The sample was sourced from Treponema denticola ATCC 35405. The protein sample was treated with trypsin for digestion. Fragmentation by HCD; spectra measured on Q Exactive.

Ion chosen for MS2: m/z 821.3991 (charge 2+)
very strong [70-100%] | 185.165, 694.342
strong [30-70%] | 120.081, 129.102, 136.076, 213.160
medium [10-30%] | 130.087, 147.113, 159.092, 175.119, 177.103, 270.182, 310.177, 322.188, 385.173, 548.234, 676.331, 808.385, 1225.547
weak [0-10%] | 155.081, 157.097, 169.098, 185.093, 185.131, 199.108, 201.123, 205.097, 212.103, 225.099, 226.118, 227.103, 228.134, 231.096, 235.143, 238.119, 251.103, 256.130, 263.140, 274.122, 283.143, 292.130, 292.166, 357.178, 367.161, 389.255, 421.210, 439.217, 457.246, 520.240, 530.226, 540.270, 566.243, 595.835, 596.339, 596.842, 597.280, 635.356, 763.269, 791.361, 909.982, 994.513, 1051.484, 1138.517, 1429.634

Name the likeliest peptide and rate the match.
#1 LVGFSSGWNPGTEYK, 99%

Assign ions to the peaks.
147.113 [y1], 310.177 [y2], 439.217 [y3], 540.270 [y4], 694.342 [y6], 808.385 [y7], 1051.484 [y9], 1138.517 [y10], 1225.547 [y11], 1429.634 [y13], 213.160 [b2], 270.182 [b3], 129.102 [y1-H2O], 130.087 [y1-NH3], 292.166 [y2-H2O], 421.210 [y3-H2O], 676.331 [y6-H2O], 791.361 [y7-NH3], 185.165 [a2], 155.081 [int PG], 157.097 [int VG], 177.103 [int GF-CO], 205.097 [int GF], 212.103 [int NP], 231.096 [int TE], 238.119 [int PGT-H2O], 256.130 [int PGT], 292.130 [int GFS], 385.173 [int PGTE], 548.234 [int PGTEY], 120.081 [immonium F], 136.076 [immonium Y], 159.092 [immonium W]